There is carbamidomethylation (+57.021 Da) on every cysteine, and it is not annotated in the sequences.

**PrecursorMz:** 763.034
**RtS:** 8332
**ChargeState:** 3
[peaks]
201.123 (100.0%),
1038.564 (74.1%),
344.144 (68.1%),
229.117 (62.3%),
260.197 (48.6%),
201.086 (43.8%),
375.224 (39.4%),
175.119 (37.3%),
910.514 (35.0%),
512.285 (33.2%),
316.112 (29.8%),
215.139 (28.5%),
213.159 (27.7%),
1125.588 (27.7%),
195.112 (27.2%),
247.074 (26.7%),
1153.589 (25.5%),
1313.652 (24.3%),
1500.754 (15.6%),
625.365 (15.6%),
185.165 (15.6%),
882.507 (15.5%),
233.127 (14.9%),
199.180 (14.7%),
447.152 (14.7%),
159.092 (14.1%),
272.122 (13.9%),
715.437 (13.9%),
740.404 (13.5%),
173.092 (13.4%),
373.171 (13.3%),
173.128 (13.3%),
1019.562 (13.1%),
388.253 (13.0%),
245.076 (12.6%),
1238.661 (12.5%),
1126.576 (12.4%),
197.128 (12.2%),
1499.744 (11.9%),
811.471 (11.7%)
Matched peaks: 201.123 (a(2)); 344.144 (b(3)); 229.117 (b(2)); 260.197 (y(2)); 201.086 (int(AE)); 375.224 (y(3)); 512.285 (y(4)); 215.139 (int(LT)); 213.159 (int(VL)); 1125.588 (y(10)); 247.074 (int(DM)); 1500.754 (y(13) 13C); 625.365 (y(5)); 185.165 (int(VL-28)); 882.507 (y(8)); 447.152 (int(EDMA)); 173.092 (int(AE-28)); 245.076 (int(ED)); 1238.661 (y(11)); 197.128 (int(LT-18)); 1499.744 (y(13)); 811.471 (y(7))
Best candidate: VEDMAELTCLNEASVLHN[+0.9840]LK (98%)
Modifications: deamidation on N18; Chemical formula: C96H159N25O35S2; Theoretical neutral mass: 2286.0872 Da; Matched intensity: 62%

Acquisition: The specimen is from Mus musculus. Experimental condition: material: whole brain lysate immunoprecipitate; treatment: anti-Gαo IP, GDP; dose: 100 µM nucleotide; extract: gel plug in-gel tryptic digest. For digestion, trypsin was used. Instrument used: Q Exactive Plus.